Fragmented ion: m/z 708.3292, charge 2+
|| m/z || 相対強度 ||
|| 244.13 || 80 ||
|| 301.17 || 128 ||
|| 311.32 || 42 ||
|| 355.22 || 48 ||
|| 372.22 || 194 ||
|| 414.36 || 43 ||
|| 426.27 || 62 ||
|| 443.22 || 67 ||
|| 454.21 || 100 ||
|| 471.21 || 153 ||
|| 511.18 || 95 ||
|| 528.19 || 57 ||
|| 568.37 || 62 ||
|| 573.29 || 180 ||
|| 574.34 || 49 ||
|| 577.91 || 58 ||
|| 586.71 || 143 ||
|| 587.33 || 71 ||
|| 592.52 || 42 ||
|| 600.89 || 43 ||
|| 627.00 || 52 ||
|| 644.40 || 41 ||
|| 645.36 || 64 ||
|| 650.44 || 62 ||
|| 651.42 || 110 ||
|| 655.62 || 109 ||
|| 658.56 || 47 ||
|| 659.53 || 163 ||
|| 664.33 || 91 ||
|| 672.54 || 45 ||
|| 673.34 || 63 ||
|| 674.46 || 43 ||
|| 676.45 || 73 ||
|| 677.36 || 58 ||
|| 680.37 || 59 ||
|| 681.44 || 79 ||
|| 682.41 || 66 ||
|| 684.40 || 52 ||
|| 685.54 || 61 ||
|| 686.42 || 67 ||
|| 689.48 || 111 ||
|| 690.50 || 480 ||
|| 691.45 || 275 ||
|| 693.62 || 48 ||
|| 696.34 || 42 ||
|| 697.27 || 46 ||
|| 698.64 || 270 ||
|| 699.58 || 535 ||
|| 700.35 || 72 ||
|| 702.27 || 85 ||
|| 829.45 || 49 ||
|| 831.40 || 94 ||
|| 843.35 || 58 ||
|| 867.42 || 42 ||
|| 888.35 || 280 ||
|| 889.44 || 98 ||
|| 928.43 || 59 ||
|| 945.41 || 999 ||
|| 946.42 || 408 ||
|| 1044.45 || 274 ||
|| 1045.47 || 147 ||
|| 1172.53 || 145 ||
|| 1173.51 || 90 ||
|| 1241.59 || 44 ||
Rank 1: NEGAVGGEEGNNLR [99%]
PTMs: none; Theoretical neutral mass: 1414.6437 Da; Backbone bonds with an ion: 10 of 13; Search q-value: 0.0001; Stretches of unproven order: G10-L13
Fragment annotation: 573.29 -> y5 | 702.27 -> y6 | 831.40 -> y7 | 888.35 -> y8 | 945.41 -> y9 | 1044.45 -> y10 | 1172.53 -> y12 | 586.71 -> y12²⁺ | 651.42 -> y13²⁺ | 244.13 -> b2 | 301.17 -> b3 | 372.22 -> b4 | 471.21 -> b5 | 528.19 -> b6 | 843.35 -> b9 | 1241.59 -> b13 | 684.40 -> y6-H2O | 928.43 -> y9-NH3 | 355.22 -> b4-NH3 | 454.21 -> b5-NH3 | 511.18 -> b6-NH3 | 568.37 -> b7-NH3 | 696.34 -> b8-H2O | 697.27 -> b8-NH3 | 443.22 -> a5 | 699.58 -> precursor-H2O²⁺ | 574.34 -> y5+i | 889.44 -> y8+i | 946.42 -> y9+i | 1045.47 -> y10+i | 1173.51 -> y12+i

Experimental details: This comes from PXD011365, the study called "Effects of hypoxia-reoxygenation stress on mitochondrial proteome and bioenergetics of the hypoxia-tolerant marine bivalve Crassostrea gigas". Sampled organism(s): Magallana gigas. The sample: material: gill mitochondria; extract: phosphoprotein-enriched mitochondrial proteins. Digestion of the proteins employed trypsin. The fragments were produced by CID. Fragments were measured at unit resolution, so match them within 0.5 m/z.